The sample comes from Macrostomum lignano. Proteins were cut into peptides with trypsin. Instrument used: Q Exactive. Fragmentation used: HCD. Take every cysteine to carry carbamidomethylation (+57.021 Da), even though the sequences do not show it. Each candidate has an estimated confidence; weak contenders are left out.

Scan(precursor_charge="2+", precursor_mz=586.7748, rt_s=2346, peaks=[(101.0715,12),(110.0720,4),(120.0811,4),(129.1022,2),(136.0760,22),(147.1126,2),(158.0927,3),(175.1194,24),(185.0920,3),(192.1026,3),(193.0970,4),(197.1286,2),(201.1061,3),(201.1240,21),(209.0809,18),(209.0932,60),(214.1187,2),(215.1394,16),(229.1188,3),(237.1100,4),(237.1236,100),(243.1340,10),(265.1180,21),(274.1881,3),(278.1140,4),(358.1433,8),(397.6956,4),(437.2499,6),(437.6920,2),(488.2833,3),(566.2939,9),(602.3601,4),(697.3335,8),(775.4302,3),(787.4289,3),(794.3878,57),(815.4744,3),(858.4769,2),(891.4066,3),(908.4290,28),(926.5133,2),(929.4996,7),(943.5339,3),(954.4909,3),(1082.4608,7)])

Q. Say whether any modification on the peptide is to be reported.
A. No, none.

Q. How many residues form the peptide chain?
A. Length: 9 residues.

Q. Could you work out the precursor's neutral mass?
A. 1171.535 Da. Working: subtract the proton mass 1.00728 from the m/z, then multiply by 2.

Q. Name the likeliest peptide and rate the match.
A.
  TYNPMEYVR: near certain, 99%

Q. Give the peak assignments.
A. 175.1194 [y1]; 274.1881 [y2]; 437.2499 [y3]; 566.2939 [y4]; 697.3335 [y5]; 794.3878 [y6]; 397.6956 [y6++]; 908.4290 [y7]; 265.1180 [b2]; 158.0927 [y1-NH3]; 891.4066 [y7-NH3]; 237.1236 [a2]; 278.1140 [internal-YN]; 358.1433 [internal-PME]; 136.0760 [imm(Y)]

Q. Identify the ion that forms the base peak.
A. The m/z 237.1236 peak is a2, meaning the first 2 residues (TY), charge 1+, minus CO.

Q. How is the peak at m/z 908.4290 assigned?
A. The annotation at m/z 908.4290 is y7, which stands for the last 7 residues (NPMEYVR), charge 1+.